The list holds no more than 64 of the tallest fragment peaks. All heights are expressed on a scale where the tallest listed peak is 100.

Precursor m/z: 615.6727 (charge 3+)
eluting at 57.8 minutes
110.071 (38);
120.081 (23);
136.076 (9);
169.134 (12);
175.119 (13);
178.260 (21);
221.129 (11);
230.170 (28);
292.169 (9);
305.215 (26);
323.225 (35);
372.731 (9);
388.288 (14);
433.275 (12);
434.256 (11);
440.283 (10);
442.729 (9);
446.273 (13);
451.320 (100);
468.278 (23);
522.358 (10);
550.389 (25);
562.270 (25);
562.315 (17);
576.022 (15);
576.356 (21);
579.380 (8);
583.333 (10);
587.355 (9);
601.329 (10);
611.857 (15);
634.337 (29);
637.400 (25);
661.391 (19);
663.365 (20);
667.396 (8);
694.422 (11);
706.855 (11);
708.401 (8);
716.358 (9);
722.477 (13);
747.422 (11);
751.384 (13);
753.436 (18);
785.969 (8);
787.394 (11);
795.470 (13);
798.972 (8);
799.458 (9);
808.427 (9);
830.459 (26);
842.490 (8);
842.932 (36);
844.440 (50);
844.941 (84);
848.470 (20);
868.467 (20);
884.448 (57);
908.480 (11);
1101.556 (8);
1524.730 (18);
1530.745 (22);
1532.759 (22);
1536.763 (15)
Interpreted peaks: 175.119 y1; 601.329 y5; 716.358 y6; 787.394 y7; 884.448 y8; 442.729 y8++; 634.337 b3; 747.422 b4; 848.470 b5; 830.459 b5-H2O; 305.215 whole tag
Interpretation: [+304.2071]-AEEITIPADVTPER [98%]
Modified residues: a TMTpro tag on the N-terminus; Chemical formula: C74[13C]7H134N18[15N]2O28; Calculated monoisotopic mass: 1843.9852 Da; Matched intensity: 18%; Bonds covered: 8 of 13; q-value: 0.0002; Protein match: Mitochondrial Rho GTPase 1 (Rhot1, Q8BG51); Organism: Mus musculus; Order taken from the database: A1-E3, V10-E13

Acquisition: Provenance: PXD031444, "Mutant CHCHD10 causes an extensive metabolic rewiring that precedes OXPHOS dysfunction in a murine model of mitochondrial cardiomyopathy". The sample is from Mus musculus. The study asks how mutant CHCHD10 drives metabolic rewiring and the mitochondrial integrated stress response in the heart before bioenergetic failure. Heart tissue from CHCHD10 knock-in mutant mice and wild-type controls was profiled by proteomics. The protease here was trypsin. Measured on Orbitrap Fusion Lumos (HCD).